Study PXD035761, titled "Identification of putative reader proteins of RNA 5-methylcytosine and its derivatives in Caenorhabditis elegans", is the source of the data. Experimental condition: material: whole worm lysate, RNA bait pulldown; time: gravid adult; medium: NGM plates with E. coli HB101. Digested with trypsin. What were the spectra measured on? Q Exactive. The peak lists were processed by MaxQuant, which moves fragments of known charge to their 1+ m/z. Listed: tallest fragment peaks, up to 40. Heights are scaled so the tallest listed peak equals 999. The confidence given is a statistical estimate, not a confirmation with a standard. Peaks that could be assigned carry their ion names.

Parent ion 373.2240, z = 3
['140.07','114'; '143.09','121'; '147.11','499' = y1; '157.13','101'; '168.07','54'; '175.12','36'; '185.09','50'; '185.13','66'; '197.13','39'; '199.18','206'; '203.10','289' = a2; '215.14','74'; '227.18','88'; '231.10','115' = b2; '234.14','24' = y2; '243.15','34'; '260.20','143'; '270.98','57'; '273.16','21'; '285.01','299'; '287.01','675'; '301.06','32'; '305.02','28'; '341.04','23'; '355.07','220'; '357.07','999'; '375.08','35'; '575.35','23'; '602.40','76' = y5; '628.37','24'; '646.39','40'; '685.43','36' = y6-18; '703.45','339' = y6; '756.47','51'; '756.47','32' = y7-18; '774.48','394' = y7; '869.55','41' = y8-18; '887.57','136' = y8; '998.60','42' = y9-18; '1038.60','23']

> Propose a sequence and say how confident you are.
#1 TELATLRVSK (99%)